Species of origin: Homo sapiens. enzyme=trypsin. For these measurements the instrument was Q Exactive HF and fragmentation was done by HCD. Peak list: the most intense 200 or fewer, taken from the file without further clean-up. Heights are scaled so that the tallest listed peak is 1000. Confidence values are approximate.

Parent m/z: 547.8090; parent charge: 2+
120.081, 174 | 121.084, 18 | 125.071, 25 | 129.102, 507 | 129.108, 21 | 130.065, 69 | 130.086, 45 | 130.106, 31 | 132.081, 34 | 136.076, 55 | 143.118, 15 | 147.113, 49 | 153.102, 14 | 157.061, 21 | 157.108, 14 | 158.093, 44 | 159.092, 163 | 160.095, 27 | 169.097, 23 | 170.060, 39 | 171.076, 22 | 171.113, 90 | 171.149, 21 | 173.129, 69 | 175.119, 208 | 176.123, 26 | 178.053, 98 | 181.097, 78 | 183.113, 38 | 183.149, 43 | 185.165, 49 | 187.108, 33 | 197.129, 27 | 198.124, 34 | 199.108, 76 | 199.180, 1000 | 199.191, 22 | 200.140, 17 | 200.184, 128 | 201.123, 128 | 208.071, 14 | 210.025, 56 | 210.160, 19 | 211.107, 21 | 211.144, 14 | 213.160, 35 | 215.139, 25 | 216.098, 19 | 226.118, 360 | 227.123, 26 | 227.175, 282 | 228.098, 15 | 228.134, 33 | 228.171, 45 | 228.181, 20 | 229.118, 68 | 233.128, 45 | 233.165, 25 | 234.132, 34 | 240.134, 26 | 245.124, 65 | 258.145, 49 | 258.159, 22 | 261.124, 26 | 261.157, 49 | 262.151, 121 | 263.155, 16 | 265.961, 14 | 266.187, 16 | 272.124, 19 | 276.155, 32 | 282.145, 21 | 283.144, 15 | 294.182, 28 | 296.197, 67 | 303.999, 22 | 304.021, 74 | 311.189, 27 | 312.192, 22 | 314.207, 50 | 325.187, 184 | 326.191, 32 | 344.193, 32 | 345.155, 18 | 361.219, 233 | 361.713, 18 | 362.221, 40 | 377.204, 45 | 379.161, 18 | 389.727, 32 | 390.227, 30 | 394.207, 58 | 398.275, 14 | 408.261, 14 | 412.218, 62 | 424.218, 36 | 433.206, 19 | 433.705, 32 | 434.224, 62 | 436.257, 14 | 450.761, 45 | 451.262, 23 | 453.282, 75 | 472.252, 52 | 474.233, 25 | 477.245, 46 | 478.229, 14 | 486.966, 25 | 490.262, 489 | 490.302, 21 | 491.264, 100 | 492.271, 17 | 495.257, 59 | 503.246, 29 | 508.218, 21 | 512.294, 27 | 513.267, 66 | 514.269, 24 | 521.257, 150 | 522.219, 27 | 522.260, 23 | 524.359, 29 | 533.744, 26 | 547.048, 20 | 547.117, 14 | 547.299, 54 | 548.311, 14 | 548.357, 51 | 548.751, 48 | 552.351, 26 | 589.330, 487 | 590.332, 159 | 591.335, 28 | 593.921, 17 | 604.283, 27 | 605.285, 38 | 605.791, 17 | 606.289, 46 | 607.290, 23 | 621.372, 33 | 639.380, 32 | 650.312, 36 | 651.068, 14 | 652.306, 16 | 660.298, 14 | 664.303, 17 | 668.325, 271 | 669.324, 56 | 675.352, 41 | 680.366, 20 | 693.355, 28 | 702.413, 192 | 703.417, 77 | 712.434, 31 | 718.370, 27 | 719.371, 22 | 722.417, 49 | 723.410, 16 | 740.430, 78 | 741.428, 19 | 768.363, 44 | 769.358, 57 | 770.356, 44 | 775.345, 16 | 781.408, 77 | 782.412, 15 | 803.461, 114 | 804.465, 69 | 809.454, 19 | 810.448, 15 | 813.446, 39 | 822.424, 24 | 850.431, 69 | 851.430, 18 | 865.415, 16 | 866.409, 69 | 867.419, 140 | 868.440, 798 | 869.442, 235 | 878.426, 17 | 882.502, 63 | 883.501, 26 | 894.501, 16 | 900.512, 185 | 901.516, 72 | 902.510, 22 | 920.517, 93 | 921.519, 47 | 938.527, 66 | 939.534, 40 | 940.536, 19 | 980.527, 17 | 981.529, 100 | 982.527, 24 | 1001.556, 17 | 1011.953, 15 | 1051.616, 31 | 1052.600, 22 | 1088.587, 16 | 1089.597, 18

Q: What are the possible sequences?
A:
1. IISIFSGTEK	near certain, 99%

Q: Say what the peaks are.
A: 147.11 y1, 276.16 y2, 377.20 y3, 434.22 y4, 521.26 y5, 668.33 y6, 781.41 y7, 868.44 y8, 981.53 y9, 227.18 b2, 314.21 b3, 129.10 y1-H2O, 130.09 y1-NH3, 258.15 y2-H2O, 503.25 y5-H2O, 650.31 y6-H2O, 850.43 y8-H2O, 296.20 b3-H2O, 199.18 a2, 120.08 immonium F, 121.08 immonium F M+1, 200.18 a2 M+1, 522.26 y5 M+1, 669.32 y6 M+1, 782.41 y7 M+1, 851.43 y8-H2O M+1, 869.44 y8 M+1, 982.53 y9 M+1
Likely co-fragmented peptide: KVPQVSTPTLVEVSR (3+, m/z 547.32): 175.12 y1, 228.17 b2, 262.15 y2, 361.22 y3, 453.28 b4, 490.26 y4, 552.35 b5, 589.33 y5, 639.38 b6, 702.41 y6, 740.43 b7, 803.46 y7, 900.51 y8, 938.53 b9, 1001.56 y9, 1051.62 b10, 1088.59 y10